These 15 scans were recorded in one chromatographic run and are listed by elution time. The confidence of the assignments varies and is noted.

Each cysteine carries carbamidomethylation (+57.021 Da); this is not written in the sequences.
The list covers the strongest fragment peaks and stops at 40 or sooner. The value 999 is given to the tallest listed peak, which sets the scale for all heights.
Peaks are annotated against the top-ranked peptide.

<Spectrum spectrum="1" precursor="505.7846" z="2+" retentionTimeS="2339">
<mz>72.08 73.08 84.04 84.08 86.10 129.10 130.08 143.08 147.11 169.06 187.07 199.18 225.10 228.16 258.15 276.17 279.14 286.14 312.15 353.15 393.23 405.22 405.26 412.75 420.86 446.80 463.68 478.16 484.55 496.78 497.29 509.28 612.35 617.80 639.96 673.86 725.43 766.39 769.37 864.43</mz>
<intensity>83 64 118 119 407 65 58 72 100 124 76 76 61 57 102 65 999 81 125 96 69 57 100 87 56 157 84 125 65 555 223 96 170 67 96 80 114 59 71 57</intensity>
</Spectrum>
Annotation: 147.11 [y1], 612.35 [y5], 725.43 [y6], 412.75 [y7 2+], 187.07 [b2], 286.14 [b3], 864.43 [b8], 129.10 [y1-H2O], 130.08 [y1-NH3], 169.06 [b2-H2O], 496.78 [parent-H2O 2+], 353.15 [SHQ internal], 72.08 [immonium V], 84.04 [immonium E-H2O], 86.10 [immonium L/I]
Peptide: EGVLSHQLK
Confidence: probable

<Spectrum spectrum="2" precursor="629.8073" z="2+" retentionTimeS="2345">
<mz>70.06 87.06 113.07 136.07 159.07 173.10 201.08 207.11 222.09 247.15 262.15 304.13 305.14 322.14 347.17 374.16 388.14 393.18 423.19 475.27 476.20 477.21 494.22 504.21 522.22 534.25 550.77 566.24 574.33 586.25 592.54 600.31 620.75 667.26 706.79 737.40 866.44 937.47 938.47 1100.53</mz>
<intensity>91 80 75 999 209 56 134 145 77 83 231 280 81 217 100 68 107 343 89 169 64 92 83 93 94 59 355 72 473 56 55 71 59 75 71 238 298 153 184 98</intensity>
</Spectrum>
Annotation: 262.15 [y2], 475.27 [y4], 574.33 [y5], 737.40 [y6], 866.44 [y7], 937.47 [y8], 1100.53 [y9], 550.77 [y9 2+], 159.07 [b2], 322.14 [b3], 393.18 [b4], 522.22 [b5], 304.13 [b3-H2O], 504.21 [b5-H2O], 201.08 [AE internal], 87.06 [immonium N], 136.07 [immonium Y]
Peptide: ASYAEYVNVSR
Confidence: likely

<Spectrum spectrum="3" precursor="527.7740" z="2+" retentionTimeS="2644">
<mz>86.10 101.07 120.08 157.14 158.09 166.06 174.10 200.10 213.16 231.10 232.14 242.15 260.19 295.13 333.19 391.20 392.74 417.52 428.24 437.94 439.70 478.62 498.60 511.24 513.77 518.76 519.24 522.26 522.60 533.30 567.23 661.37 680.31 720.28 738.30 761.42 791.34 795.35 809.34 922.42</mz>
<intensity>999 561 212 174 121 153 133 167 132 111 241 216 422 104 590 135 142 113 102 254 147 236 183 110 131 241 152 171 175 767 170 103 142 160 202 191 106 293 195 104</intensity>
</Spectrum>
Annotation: 260.19 [y2], 761.42 [y6], 166.06 [b1], 567.23 [b4], 680.31 [b5], 518.76 [parent-H2O 2+], 86.10 [immonium L/I], 101.07 [immonium Q]
Peptide: [Formyl]-HQCIIDLK
Confidence: possible

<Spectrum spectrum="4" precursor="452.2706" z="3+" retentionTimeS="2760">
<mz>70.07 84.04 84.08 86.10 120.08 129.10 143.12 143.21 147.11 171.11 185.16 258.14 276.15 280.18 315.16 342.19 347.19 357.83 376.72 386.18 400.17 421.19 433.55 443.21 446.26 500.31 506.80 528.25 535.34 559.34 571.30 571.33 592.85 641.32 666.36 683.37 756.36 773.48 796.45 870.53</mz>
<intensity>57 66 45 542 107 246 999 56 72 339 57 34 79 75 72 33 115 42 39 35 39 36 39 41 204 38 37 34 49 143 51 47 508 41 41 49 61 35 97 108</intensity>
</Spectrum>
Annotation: 147.11 [y1], 347.19 [y3], 446.26 [y4], 559.34 [y5], 280.18 [y5 2+], 773.48 [y7], 870.53 [y8], 535.34 [y10 2+], 592.85 [y11 2+], 171.11 [b2], 683.37 [b7], 342.19 [b7 2+], 796.45 [b8], 129.10 [y1-H2O], 143.12 [a2], 258.14 [a3], 315.16 [DAK internal], 70.07 [immonium P], 84.08 [immonium K-NH3], 86.10 [immonium L/I]
Peptide: GLDAKPTILVAEK
Confidence: confident
Source protein: D-3-phosphoglycerate dehydrogenase (L484_027471, W9SMF3)
Position in protein: 55-67

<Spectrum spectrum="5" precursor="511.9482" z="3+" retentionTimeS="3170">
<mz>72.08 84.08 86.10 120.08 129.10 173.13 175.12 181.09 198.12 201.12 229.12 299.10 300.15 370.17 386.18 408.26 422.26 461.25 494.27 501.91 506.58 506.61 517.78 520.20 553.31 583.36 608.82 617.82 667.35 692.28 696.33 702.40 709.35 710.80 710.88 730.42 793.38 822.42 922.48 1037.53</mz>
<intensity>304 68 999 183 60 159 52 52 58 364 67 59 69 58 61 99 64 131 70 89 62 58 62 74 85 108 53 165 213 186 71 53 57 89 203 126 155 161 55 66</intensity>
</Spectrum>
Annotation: 175.12 [y1], 494.27 [y4], 696.33 [y6], 793.38 [y7], 517.78 [y9 2+], 553.31 [y10 2+], 617.82 [y11 2+], 667.35 [y12 2+], 710.88 [y13 2+], 201.12 [b2], 608.82 [y11-H2O 2+], 173.13 [a2], 229.12 [VE internal], 72.08 [immonium V], 84.08 [immonium K-NH3], 86.10 [immonium L/I], 120.08 [immonium F]
Peptide: ISVEALKPSDTFAR
Confidence: confident
Source protein: Glycine cleavage system P protein (L484_019506, W9RBP3)
Position in protein: 83-96

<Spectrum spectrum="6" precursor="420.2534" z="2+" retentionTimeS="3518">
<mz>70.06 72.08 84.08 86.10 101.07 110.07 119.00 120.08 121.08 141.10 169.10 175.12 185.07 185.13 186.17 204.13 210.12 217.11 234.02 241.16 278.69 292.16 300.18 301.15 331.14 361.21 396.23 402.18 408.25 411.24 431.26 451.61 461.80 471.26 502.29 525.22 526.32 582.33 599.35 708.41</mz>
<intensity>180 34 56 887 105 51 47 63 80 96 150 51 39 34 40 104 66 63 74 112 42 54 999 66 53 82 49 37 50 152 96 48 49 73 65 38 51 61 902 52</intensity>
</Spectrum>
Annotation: 204.13 [y2], 431.26 [y4], 502.29 [y5], 599.35 [y6], 300.18 [y6 2+], 241.16 [b2], 301.15 [y3-NH3], 582.33 [y6-NH3], 411.24 [parent-H2O 2+], 185.13 [AL internal], 70.06 [immonium P], 72.08 [immonium V], 84.08 [immonium K-NH3], 86.10 [immonium L/I]
Peptide: [Formyl]-VLPALNGK
Confidence: probable

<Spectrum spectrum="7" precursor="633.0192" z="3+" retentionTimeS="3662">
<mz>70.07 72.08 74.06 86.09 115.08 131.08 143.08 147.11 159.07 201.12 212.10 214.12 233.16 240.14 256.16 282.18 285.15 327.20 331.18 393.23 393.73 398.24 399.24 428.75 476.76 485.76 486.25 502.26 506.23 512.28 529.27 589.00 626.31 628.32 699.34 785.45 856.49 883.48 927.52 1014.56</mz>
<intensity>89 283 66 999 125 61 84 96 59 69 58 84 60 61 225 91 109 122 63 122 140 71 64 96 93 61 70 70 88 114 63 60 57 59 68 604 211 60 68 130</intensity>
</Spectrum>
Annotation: 147.11 [y1], 74.06 [y1 2+], 785.45 [y7], 393.23 [y7 2+], 856.49 [y8], 428.75 [y8 2+], 927.52 [y9], 1014.56 [y10], 143.08 [b2], 256.16 [b3], 327.20 [b4], 398.24 [b5], 883.48 [b10], 159.07 [GT internal], 201.12 [SL internal], 212.10 [PN internal], 214.12 [NV internal], 240.14 [AAP internal], 70.07 [immonium P], 72.08 [immonium V], 86.09 [immonium L/I]
Peptide: AAIAAGTDIVSAAPNVSLQK
Confidence: probable
Source protein: Glutaredoxin-dependent peroxiredoxin (L484_007342, W9QVC2)
Position in protein: 31-50

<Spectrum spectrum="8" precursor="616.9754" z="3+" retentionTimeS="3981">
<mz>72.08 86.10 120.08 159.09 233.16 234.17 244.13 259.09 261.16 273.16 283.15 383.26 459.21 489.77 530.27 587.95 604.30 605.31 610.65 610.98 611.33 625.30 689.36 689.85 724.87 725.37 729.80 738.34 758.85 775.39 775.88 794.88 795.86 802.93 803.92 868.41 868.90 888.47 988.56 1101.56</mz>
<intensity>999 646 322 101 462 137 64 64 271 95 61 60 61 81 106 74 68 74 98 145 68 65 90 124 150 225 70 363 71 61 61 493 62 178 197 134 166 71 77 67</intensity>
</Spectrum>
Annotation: no ion series assigned
Peptide: unknown

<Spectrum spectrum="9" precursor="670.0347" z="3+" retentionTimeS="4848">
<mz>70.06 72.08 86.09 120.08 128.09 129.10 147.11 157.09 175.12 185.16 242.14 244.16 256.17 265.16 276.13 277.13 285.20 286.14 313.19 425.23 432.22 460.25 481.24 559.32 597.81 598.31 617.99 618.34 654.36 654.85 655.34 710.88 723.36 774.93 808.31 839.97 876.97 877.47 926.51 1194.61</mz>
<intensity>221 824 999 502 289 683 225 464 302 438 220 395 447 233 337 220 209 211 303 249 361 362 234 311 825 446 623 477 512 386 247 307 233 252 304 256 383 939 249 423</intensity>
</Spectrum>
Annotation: 1194.61 [y11], 597.81 [y11 2+], 654.36 [y12 2+], 710.88 [y13 2+], 774.93 [y14 2+], 876.97 [y16 2+], 926.51 [y17 2+], 157.09 [b2], 256.17 [b3], 313.19 [b4], 460.25 [b5], 129.10 [a2], 285.20 [a4], 70.06 [immonium P], 72.08 [immonium V], 86.09 [immonium L/I], 120.08 [immonium F]
Peptide: GVVGFQLLPN[Deamidated]GNIVLHDSK
Confidence: possible
Competing matches: GVVGFQLLPNGN[Deamidated]IVLHDSK (unlikely)
These differ only in where the modification sits.

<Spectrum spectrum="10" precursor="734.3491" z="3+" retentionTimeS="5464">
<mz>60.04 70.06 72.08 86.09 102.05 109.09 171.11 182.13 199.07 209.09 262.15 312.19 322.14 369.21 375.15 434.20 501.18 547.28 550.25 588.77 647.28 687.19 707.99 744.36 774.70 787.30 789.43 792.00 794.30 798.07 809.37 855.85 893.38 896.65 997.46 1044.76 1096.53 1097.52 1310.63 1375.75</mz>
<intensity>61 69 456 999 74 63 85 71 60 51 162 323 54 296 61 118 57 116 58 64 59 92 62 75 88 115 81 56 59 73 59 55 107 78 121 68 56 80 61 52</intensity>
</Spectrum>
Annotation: 262.15 [y2], 434.20 [y4], 547.28 [y5], 809.37 [y7], 997.46 [y9], 1096.53 [y10], 1310.63 [y12], 312.19 [b3], 369.21 [b4], 209.09 [y4-NH3 2+], 744.36 [b7-H2O], 171.11 [a2], 322.14 [GYT internal], 60.04 [immonium S], 72.08 [immonium V], 86.09 [immonium L/I], 102.05 [immonium E]
Peptide: [Formyl]-GILGYTEEDVVSTDFIGDSR
Confidence: unlikely

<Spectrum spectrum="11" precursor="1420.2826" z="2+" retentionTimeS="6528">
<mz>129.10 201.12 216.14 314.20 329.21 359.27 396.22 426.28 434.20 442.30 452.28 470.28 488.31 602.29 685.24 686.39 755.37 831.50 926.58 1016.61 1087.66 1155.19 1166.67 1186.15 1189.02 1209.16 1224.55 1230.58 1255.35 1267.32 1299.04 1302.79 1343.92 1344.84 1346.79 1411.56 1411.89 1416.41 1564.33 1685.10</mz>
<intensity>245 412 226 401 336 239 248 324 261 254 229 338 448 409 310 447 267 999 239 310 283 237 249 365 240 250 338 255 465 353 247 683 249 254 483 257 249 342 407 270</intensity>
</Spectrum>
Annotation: 359.27 [y3], 488.31 [y4], 831.50 [y7], 1016.61 [y9], 1087.66 [y10], 1346.79 [y13], 201.12 [b2], 452.28 [b5-H2O]
Peptide: LSGVILFEETLYQSTAAGKPFVEVLK
Confidence: probable

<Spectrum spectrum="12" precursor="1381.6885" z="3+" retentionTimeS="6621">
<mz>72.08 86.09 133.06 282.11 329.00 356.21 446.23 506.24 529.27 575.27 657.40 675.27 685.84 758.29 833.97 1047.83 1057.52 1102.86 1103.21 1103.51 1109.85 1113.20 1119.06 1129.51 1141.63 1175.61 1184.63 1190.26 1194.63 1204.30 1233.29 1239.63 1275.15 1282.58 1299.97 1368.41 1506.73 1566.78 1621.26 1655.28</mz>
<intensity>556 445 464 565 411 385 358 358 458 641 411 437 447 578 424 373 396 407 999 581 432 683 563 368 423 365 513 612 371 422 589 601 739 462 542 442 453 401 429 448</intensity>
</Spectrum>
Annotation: 133.06 [y1], 446.23 [y4], 575.27 [y5], 506.24 [b4], 529.27 [b10 2+], 1239.63 [b24 2+], 1275.15 [b25 2+], 72.08 [immonium V]
Peptide: FRSDVPQGGLANVAATVMNLHGLEAPSNYETTLIEVVDN at M+1
Confidence: unlikely
Competing matches: FRSDVPQGGLANVAATVMNLHGLEAPSN[Deamidated]YETTLIEVVDN (unlikely)
Deamidation and a 13C precursor both add about 1 Da.

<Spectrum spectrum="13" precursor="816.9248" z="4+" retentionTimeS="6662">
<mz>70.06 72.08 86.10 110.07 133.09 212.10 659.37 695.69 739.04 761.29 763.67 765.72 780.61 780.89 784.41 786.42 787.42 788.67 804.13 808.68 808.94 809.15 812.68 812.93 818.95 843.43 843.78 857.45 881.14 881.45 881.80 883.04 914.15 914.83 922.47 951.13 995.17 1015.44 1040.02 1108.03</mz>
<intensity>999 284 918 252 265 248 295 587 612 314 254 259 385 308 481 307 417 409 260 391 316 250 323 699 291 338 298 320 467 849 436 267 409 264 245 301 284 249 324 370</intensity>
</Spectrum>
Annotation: no ion series assigned
Peptide: no reliable match

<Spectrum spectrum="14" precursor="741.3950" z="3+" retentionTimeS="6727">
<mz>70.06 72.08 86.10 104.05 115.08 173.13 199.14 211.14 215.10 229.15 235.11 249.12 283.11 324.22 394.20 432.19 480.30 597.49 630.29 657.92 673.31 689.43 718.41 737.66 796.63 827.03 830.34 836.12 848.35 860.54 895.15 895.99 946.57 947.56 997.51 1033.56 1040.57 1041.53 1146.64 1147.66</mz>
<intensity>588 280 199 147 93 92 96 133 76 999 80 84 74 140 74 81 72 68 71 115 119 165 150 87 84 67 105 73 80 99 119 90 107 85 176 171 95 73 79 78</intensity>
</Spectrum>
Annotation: 229.15 [y2], 689.43 [y6], 946.57 [y9], 895.99 [y17 2+], 432.19 [b5], 848.35 [b9], 997.51 [b20 2+], 211.14 [y2-H2O], 324.22 [y3-H2O], 830.34 [b9-H2O], 70.06 [immonium P], 72.08 [immonium V], 86.10 [immonium L/I], 104.05 [immonium M]
Peptide: AAMGTMDGIIDTVSAVHPLLPL
Confidence: possible

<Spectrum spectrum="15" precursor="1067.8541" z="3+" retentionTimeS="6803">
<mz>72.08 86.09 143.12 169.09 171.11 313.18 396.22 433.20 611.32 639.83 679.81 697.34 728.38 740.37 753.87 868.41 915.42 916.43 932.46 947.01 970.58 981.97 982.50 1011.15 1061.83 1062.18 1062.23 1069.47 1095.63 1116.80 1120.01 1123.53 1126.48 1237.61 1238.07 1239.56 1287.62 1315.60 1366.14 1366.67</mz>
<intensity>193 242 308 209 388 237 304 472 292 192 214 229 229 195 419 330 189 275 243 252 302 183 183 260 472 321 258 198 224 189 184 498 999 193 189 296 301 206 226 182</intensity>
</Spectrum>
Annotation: 433.20 [y3], 1069.47 [y8], 1126.48 [y9], 1239.56 [y10], 1366.14 [y24 2+], 1011.15 [y28 3+], 171.11 [b2], 313.18 [b4], 728.38 [b9], 396.22 [b5-H2O], 611.32 [b8-H2O], 143.12 [a2], 1061.83 [parent-H2O 3+], 1062.18 [parent-NH3 3+], 72.08 [immonium V], 86.09 [immonium L/I]
Peptide: VAAATGGTVQTSVNNIIDEVLGTCEVFEER with a sodium ion in place of a proton (+21.982 Da); the site is not settled
Confidence: possible

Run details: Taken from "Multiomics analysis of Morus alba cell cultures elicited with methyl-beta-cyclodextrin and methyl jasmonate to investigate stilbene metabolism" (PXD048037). The material is from Morus alba. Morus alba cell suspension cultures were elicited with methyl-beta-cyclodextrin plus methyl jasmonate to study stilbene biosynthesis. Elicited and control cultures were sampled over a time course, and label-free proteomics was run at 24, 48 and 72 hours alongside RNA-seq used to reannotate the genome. Cleaved with trypsin. Precursors were fragmented using CID; instrument: 6550 iFunnel Q-TOF LC/MS.